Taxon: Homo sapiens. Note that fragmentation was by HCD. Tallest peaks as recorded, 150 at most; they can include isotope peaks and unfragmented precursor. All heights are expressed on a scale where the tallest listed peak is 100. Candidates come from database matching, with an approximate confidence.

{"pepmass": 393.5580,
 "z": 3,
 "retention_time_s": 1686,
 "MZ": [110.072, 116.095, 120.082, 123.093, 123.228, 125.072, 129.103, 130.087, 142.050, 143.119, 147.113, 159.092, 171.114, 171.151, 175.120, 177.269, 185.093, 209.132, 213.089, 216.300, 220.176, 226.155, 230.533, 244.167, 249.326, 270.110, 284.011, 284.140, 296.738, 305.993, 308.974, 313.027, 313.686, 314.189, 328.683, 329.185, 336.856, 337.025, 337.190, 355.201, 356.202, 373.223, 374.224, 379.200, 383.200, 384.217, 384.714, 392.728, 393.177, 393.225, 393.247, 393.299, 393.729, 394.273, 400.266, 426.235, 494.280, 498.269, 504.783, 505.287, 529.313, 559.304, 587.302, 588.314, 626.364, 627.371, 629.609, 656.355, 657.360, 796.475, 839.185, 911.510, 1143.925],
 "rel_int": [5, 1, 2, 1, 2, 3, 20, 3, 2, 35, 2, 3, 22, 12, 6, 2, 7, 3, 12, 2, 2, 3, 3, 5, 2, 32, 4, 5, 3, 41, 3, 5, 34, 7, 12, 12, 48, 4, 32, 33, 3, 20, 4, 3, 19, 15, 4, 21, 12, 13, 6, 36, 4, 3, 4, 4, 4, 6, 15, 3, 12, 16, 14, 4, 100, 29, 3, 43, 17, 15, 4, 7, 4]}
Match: VAPDGIPERPK (0.99)
Mods: none
Precursor mass error: +5.6 ppm
Explained intensity: 54%
Bond coverage: 8 of 10
Precursor neutral mass: 1177.652 Da
Ions assigned: 129.103 (y1-H2O); 130.087 (y1-NH3); 143.119 (a2); 147.113 (y1); 171.114 (b2); 226.155 (y2-H2O); 244.167 (y2); 270.110 (internal PDG); 313.686 (y5++); 314.189 (y5++ M+1); 336.856 (y9+++); 337.190 (y9+++ M+1); 355.201 (a4); 356.202 (a4 M+1); 383.200 (b4); 400.266 (y3); 504.783 (y9++); 505.287 (y9++ M+1); 529.313 (y4); 626.364 (y5); 627.371 (y5 M+1); 796.475 (y7); 911.510 (y8)